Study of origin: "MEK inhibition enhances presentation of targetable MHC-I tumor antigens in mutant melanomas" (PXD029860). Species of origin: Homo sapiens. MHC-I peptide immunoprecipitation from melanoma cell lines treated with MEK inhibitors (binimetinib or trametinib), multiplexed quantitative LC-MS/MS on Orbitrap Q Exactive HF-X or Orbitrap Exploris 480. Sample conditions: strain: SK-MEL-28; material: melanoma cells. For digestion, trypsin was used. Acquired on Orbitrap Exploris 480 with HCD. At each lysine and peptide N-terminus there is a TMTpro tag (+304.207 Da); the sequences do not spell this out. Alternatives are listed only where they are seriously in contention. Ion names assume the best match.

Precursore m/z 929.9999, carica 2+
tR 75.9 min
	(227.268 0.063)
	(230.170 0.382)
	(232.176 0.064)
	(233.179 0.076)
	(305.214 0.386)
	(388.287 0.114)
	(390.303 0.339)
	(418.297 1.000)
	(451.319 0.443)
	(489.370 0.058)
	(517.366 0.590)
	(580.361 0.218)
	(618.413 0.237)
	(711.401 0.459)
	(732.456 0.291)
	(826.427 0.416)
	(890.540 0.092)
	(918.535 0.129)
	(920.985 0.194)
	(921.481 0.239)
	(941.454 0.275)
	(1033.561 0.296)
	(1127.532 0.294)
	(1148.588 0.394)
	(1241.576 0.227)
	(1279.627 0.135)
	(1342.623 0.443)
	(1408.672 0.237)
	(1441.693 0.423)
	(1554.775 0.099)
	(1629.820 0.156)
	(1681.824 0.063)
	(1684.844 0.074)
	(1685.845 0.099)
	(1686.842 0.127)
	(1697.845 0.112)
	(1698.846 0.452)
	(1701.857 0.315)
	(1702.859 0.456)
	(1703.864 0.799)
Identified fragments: whole tag (305.214); a1+ (390.303); b1+ (418.297); y1+ (451.319); a2+ (489.370); b2+ (517.366); y2+ (580.361); b3+ (618.413); y3+ (711.401); b4+ (732.456); y4+ (826.427); a5+ (890.540); b5+ (918.535); prec-H2O++ (920.985); prec-NH3++ (921.481); y5+ (941.454); b6+ (1033.561); y6+ (1127.532); b7+ (1148.588); y7+ (1241.576); b8+ (1279.627); y8+ (1342.623); b9+ (1408.672); y9+ (1441.693)
Top candidate: IVTNWDDMEK
Confidence: almost certain
Mass error: +3.3 ppm
Intensity explained: 69%
Bond coverage: 9 of 9
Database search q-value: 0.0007
Specificity: one end was not made by the enzyme
Residues the ladder does not order: none